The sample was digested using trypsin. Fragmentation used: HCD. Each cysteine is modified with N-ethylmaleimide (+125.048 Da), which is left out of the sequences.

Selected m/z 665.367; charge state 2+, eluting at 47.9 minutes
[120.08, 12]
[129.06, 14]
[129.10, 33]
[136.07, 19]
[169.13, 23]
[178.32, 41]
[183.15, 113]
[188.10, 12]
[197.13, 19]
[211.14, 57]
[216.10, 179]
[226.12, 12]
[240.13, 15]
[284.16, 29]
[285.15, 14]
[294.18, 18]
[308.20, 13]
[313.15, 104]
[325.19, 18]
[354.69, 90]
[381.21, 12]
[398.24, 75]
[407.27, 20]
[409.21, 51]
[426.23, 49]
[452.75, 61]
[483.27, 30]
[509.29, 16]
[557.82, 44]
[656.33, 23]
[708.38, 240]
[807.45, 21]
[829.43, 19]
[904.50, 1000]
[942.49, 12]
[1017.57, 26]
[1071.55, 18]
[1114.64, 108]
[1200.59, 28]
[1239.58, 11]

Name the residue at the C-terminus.
Arginine [R].

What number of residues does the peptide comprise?
12 residues long.

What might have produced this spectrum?
1. TNPLPVPQPNPR (confidence 99%)

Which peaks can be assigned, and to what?
904.50 y8; 708.38 y6; 216.10 b2; 183.15 internal PL-CO; 1114.64 y10; 313.15 b3; 354.69 y6^2; 398.24 a4; 452.75 y8^2; 211.14 internal PL; 409.21 b4-NH3; 426.23 b4; 557.82 y10^2; 483.27 y4; 1017.57 y9; 169.13 internal PV-CO; 807.45 y7; 407.27 internal PLPV; 197.13 internal PV; 325.19 internal NPL; 294.18 internal PVP; 509.29 y9^2; 285.15 a3; 308.20 internal PLP; 226.12 internal PQ; 188.10 a2

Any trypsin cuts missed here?
No site was missed.